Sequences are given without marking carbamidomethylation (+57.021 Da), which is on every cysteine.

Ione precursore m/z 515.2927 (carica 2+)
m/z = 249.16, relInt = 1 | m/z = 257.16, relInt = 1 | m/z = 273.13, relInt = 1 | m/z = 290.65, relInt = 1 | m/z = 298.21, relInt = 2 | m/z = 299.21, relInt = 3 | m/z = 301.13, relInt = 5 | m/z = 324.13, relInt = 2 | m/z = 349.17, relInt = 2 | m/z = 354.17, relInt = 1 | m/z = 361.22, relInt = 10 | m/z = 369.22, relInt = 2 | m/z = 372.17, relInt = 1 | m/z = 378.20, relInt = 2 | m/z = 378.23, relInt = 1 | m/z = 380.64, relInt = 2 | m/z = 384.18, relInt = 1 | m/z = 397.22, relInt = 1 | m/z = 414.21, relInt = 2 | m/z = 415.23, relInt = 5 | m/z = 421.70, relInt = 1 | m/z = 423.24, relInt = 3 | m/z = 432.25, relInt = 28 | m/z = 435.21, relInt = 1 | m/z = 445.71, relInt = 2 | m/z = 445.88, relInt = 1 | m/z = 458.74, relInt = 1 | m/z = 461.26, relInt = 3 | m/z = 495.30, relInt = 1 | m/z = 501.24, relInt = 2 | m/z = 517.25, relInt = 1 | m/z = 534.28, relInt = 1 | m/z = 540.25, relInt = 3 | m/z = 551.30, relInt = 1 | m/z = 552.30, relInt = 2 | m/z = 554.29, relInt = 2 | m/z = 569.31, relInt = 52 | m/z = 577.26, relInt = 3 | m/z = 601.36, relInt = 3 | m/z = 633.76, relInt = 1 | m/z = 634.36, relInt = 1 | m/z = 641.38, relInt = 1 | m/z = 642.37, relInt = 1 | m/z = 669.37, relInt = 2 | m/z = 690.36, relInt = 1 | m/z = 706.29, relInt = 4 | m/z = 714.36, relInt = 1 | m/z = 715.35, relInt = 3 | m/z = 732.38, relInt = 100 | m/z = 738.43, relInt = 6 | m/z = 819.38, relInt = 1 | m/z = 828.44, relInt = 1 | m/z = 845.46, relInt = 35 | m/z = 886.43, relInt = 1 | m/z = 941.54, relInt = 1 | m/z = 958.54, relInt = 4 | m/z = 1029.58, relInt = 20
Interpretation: ALIYHASVR (near certain, 99%)
Elemental formula: C47H76N14O12 | Error: -5.7 ppm | Bonds covered: 6 of 8 | Protein: Ig-like domain-containing protein (ENSRNOG00000064697, A0A8I6A0F4) | Protein positions: 64-72 | Organism: Rattus norvegicus | Measured neutral mass: 1028.571 Da | Order taken from the database: S7-R9
Interpreted peaks:
732.38 → y6
569.31 → y5
845.46 → y7
432.25 → y4
1029.58 → p
361.22 → y3
301.13 → internal-YH
415.23 → y4-NH3
958.54 → y8
423.24 → y7++
715.35 → y6-NH3
669.37 → b6
298.21 → b3
414.21 → internal-IYH
372.17 → internal-YHA
551.30 → y5-H2O
257.16 → y2-NH3
714.36 → y6-H2O
828.44 → y7-NH3
273.13 → internal-YH-CO

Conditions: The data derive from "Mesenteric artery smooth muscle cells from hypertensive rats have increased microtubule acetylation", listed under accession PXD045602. The origin of the sample is Rattus norvegicus. Experimental condition: material: mesenteric artery; extract: anti-acetylated tubulin immunoprecipitation, trypsin and Glu-C digest. Digestion: trypsin. For these measurements the instrument was timsTOF Pro. Fragments with a clear isotope pattern were recalculated as singly charged ions.